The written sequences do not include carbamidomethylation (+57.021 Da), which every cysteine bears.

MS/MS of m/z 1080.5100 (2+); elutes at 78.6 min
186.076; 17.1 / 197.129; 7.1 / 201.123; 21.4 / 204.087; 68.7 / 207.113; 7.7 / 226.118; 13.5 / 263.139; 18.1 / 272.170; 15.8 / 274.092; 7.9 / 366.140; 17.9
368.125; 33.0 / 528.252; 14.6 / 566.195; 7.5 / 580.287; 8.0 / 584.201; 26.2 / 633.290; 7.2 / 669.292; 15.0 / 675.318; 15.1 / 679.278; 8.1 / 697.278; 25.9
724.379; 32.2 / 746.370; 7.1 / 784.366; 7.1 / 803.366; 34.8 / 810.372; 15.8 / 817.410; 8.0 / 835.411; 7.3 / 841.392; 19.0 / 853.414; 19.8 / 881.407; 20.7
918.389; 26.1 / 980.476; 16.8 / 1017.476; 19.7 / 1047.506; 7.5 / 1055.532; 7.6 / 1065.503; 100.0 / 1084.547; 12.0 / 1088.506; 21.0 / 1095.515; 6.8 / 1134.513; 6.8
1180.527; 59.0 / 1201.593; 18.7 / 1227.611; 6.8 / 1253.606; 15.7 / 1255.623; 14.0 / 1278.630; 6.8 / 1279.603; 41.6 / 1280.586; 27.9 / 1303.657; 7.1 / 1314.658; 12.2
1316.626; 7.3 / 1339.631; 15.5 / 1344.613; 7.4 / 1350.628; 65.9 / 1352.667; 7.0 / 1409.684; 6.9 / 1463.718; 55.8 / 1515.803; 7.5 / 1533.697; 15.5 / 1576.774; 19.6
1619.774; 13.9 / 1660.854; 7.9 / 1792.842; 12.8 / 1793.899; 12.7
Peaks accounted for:
263.139  y_2
528.252  y_5
724.379  y_7
853.414  y_8
1065.503  y_10
1180.527  y_11
1279.603  y_12
1350.628  y_13
1463.718  y_14
1576.774  y_15
1792.842  y_17
368.125  b_3
584.201  b_5
697.278  b_6
810.372  b_7
881.407  b_8
980.476  b_9
1095.515  b_10
1533.697  b_14
835.411  y_8-H2O
1047.506  y_10-H2O
566.195  b_5-H2O
633.290  b_6-CH4SO
679.278  b_6-H2O
746.370  b_7-CH4SO
817.410  b_8-CH4SO
669.292  a_6
197.129  int PV
226.118  int GAP
Match: M(+15.99)GYTDILAVDPDEPVHGAPF
ID confidence: 0.99
PTMs: oxidation on M1; Molecular formula: C97H142N22O32S; Calculated monoisotopic mass: 2158.9881 Da; Intensity explained: 57%; Protein match: Desmocollin-3 (DSC3, Q14574); Protein positions: 589-608; Species: Homo sapiens; Residues the ladder does not order: M1-Y3, T4-D5, P11-D12, H16-A18, P19-F20

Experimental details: The sample analysed here came from Homo sapiens. Sample details: material: exosomes (extracellular vesicles) from AML blasts; clinical group: acute myeloid leukemia; method: LC-MS/MS, Q Exactive. How were the ions fragmented? By HCD.